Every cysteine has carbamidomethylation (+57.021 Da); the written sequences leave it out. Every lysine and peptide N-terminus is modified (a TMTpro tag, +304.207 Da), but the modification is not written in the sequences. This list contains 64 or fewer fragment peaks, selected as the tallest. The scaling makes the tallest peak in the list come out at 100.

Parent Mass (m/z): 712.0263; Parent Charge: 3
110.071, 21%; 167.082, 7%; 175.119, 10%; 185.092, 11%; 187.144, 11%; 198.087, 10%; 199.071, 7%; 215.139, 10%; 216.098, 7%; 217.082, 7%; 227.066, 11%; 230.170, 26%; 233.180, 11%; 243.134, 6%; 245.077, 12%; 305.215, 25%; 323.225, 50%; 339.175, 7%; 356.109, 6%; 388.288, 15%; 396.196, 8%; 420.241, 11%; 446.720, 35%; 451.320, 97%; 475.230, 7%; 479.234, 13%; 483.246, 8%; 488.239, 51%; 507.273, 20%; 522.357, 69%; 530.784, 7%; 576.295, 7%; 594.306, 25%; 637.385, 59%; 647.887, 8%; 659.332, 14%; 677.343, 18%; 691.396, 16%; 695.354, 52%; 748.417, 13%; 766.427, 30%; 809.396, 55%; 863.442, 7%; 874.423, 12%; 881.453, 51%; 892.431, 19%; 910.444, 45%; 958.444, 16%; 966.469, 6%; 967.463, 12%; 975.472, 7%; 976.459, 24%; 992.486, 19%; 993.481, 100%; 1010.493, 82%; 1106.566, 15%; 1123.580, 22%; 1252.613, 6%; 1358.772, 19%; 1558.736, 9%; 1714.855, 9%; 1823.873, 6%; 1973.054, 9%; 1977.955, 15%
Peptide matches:
- SDSTNTTIEDEDAK, 0.99
Modified residues: only the fixed ones
Chemical formula: C75[13C]14H146N18[15N]4O37
Calculated monoisotopic mass: 2133.0570 Da
Precursor error: +0.0 ppm
Bonds covered: 12 of 13
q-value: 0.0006
From protein: Calcium/calmodulin-dependent protein kinase type II subunit beta (Camk2b, P08413)
Neutral mass: 2133.057 Da
Specificity: one end was not made by the enzyme
Fragment matches:
TI-CO internal 187.144
TN-H2O internal 198.087
TI internal 215.139
TN internal 216.098
ED-CO internal 217.082
ED-H2O internal 227.066
IE internal 243.134
ED internal 245.077
cleaved tag 305.215
y1 451.320
b2 507.273
y2 522.357
b3-H2O 576.295
b3 594.306
y3 637.385
b4-H2O 677.343
b4 695.354
y4-H2O 748.417
y4 766.427
b5 809.396
y5-H2O 863.442
y5 881.453
b6-H2O 892.431
b6 910.444
y6-H2O 992.486
b7-H2O 993.481
y6 1010.493
b8-H2O 1106.566
y7 1123.580

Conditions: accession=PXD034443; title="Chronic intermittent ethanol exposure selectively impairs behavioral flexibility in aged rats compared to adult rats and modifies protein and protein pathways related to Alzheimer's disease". Material from Rattus norvegicus was analysed. Experimental condition: material: hippocampus; time: young adult (8 weeks old at start); tmt mix: ethanol gavage and water gavage rats; fraction: 5. The proteins had been digested by trypsin. Mass spectrometer used: Q Exactive HF.